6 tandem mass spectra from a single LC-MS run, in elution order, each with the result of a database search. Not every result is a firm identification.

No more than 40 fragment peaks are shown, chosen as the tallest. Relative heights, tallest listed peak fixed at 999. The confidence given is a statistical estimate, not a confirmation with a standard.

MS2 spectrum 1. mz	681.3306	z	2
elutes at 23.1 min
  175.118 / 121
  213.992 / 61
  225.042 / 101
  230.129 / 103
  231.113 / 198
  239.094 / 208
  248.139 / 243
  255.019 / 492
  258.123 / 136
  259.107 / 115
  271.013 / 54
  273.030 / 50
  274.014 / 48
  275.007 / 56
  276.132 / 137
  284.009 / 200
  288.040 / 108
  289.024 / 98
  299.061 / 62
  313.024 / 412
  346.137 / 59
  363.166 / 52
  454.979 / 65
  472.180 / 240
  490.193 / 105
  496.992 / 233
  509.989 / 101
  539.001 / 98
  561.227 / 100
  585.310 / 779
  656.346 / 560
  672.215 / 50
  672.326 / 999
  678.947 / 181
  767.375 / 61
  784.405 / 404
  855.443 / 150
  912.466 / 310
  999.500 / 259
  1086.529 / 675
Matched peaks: {"y1": 175.118, "y5": 585.310, "y6": 656.346, "y7": 784.405, "y8": 855.443, "y9": 912.466, "y10": 999.500, "y11": 1086.529, "b2": 276.132, "b3": 363.166, "y7-NH3": 767.375, "b2-H2O": 258.123, "b2-NH3": 259.107, "b3-NH3": 346.137, "b5-NH3": 490.193, "b6-NH3": 561.227, "a2": 248.139, "precursor-H2O(2+)": 672.326}
Interpretation: QFSSGAQAPNAQR (prob. 99%)
Bonds covered: 8 of 12

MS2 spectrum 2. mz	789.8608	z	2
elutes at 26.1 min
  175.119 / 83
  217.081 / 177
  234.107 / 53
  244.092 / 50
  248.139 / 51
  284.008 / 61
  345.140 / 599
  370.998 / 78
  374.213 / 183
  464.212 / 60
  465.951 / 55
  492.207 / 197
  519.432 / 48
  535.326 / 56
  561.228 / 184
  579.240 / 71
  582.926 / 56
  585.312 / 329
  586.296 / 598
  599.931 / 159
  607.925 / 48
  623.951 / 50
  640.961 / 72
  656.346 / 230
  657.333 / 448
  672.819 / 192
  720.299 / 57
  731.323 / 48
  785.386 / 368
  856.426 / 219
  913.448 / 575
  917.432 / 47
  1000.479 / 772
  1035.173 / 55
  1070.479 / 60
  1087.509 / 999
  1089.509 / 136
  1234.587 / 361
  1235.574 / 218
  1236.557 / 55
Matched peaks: {"y1": 175.119, "y3": 374.213, "y5": 586.296, "y6": 657.333, "y7": 785.386, "y8": 856.426, "y9": 913.448, "y10": 1000.479, "y11": 1087.509, "y12": 1234.587, "b2": 217.081, "b3": 345.140, "b4": 492.207, "b5": 579.240, "y11-NH3": 1070.479, "y13-H2O(2+)": 672.819, "b5-H2O": 561.228, "a4": 464.212, "internal-DQ": 244.092}
Interpretation: TDQFSSGAQAPN[+0.9840]AQR (prob. 80%); else TDQFSSGAQ[+0.9840]APNAQR (prob. 15%)
The doubt is over which residue is modified.

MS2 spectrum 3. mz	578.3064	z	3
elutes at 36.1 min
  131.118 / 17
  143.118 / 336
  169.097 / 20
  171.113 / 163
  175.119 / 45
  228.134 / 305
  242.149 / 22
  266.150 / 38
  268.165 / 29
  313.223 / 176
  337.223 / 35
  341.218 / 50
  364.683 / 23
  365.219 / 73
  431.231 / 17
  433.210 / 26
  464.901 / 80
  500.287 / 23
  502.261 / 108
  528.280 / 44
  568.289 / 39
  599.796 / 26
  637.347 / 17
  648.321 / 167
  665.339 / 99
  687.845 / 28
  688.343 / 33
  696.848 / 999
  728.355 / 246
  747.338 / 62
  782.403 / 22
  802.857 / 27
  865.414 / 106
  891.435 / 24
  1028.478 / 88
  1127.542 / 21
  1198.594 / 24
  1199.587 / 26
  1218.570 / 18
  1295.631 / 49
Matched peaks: {"y1": 175.119, "y4": 502.261, "y6": 728.355, "y6(2+)": 364.683, "y7": 865.414, "y7(2+)": 433.210, "y8": 1028.478, "y9": 1127.542, "y10(2+)": 599.796, "y11": 1295.631, "y11(2+)": 648.321, "y12(2+)": 696.848, "b2": 171.113, "b3": 228.134, "b4": 341.218, "y12-H2O(2+)": 687.845, "a2": 143.118, "a4": 313.223, "internal-PA": 169.097, "internal-PPA": 266.150, "internal-GIP": 268.165, "internal-GIPP": 365.219, "internal-PAVY": 431.231, "internal-PPAVY": 528.280, "internal-PAVYH": 568.289, "internal-PPAVYH": 665.339, "y12-H2O(2+) M+1": 688.343}
Interpretation: AVGIPPAVYHPEPTER (prob. 99%)
Bonds covered: 11 of 15

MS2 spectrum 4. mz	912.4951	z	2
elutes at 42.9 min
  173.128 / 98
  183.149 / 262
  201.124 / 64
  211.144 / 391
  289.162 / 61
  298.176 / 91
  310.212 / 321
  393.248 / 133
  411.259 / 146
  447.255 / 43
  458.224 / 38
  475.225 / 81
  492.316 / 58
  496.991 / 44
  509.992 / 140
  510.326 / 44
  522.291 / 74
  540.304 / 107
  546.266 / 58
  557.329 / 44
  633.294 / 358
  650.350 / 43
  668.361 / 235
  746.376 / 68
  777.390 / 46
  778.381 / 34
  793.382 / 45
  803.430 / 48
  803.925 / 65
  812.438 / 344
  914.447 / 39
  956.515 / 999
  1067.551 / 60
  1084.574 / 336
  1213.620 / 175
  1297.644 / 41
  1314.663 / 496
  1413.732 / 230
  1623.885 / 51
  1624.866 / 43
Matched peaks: {"y2": 289.162, "y4": 475.225, "y5": 546.266, "y6": 633.294, "y7": 746.376, "y9": 956.515, "y10": 1084.574, "y11": 1213.620, "y12": 1314.663, "y13": 1413.732, "y15(2+)": 812.438, "b2": 201.124, "b3": 298.176, "b4": 411.259, "b5": 510.326, "y10-NH3": 1067.551, "y12-NH3": 1297.644, "y15-H2O(2+)": 803.430, "y15-NH3(2+)": 803.925, "b4-H2O": 393.248, "b5-H2O": 492.316, "a2": 173.128, "internal-IP-CO": 183.149, "internal-IP": 211.144, "internal-PIV": 310.212, "internal-VTEQ": 458.224, "internal-PIVTE": 540.304, "internal-PIVTEQ": 668.361}
Interpretation: SIPIVTEQPLISAGENR (prob. 99%)
Bonds covered: 12 of 16

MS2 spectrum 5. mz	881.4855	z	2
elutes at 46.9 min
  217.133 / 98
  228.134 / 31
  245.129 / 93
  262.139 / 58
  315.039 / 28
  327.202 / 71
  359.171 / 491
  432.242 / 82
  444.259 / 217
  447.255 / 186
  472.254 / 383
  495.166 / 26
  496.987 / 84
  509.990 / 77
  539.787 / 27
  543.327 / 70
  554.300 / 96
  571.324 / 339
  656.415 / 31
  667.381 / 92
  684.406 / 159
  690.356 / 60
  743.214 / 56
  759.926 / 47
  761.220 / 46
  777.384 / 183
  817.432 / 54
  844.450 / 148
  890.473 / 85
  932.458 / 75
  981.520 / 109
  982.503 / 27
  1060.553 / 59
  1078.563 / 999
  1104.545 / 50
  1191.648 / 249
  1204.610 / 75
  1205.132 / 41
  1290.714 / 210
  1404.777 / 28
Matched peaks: {"y2": 262.139, "y4": 432.242, "y8": 844.450, "y9": 981.520, "y10": 1078.563, "y10(2+)": 539.787, "y11": 1191.648, "y12": 1290.714, "b2": 245.129, "b3": 359.171, "b4": 472.254, "b5": 571.324, "b6": 684.406, "y10-H2O": 1060.553, "b5-NH3": 554.300, "b6-NH3": 667.381, "a2": 217.133, "a4": 444.259, "a5": 543.327, "a6": 656.415, "internal-NI": 228.134, "internal-NIV": 327.202}
Interpretation: PFNIVLPHGNQLGIDK (prob. 99%)
Bonds covered: 9 of 15

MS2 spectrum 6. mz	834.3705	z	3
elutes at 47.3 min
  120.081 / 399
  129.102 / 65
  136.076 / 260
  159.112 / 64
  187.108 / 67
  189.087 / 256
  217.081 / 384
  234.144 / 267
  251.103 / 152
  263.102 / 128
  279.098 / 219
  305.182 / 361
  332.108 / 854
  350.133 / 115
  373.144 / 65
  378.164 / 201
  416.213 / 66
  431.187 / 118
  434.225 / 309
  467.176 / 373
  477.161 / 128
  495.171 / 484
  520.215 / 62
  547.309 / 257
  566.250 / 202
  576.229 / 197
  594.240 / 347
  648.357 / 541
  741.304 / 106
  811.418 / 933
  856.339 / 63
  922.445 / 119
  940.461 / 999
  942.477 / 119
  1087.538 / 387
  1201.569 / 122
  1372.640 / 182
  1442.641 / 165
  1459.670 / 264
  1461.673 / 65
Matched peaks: {"y2": 234.144, "y3": 305.182, "y4": 434.225, "y5": 547.309, "y6": 648.357, "y7": 811.418, "y8": 940.461, "y9": 1087.538, "y10": 1201.569, "y12": 1372.640, "y13": 1459.670, "b2": 217.081, "b3": 332.108, "b4": 495.171, "b5": 594.240, "b6": 741.304, "b7": 856.339, "y1-H2O": 129.102, "y4-H2O": 416.213, "y8-H2O": 922.445, "y13-NH3": 1442.641, "b4-H2O": 477.161, "b5-H2O": 576.229, "a2": 189.087, "a4": 467.176, "internal-SV-CO": 159.112, "internal-SV": 187.108, "internal-DY-CO": 251.103, "internal-FD": 263.102, "internal-DY": 279.098, "internal-FDS": 350.133, "internal-SGNN": 373.144, "internal-DYV": 378.164, "Imm-F": 120.081, "Imm-Y": 136.076}
Interpretation: SEDYVFDSVSGNNFEYTLEASK (prob. 99%)
Bonds covered: 17 of 21

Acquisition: Species sampled: Homo sapiens. Fragmentation used: HCD.